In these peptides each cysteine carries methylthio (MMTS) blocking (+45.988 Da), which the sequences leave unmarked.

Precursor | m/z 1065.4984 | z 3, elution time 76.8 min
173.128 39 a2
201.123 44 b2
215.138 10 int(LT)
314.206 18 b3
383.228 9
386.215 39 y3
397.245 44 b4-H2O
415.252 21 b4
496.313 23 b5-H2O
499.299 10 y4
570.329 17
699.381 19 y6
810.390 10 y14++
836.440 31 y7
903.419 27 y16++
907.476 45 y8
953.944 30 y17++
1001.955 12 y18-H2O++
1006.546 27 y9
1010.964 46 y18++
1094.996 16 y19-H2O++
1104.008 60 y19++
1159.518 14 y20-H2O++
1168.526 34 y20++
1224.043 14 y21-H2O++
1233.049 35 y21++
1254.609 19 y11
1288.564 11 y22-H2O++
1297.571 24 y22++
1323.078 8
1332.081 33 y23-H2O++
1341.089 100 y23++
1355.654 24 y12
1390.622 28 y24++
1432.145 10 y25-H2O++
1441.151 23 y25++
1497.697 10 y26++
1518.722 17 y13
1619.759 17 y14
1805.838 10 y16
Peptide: SILTVSEEEWNTGETYTCVVAHEALPNR
How sure: secure
Elemental formula: C137H212N36O48S2 | Error: +1.2 ppm | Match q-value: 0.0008 | Neutral mass: 3193.473 Da | Cleavage: one end was not made by the enzyme | Residues whose order the peaks leave open: S1-I2, G13-E14, C18-V19, E23-A24, P26-R28

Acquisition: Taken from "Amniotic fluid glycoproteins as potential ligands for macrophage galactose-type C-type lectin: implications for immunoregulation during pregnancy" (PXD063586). Sample source (organism): Homo sapiens. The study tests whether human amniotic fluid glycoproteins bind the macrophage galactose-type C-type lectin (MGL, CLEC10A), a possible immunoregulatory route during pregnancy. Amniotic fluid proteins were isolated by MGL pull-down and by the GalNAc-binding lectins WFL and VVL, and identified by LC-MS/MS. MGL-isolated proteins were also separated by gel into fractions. Recorded for this sample: material: amniotic fluid. Proteolysis: trypsin. Recorded on Orbitrap Exploris 480.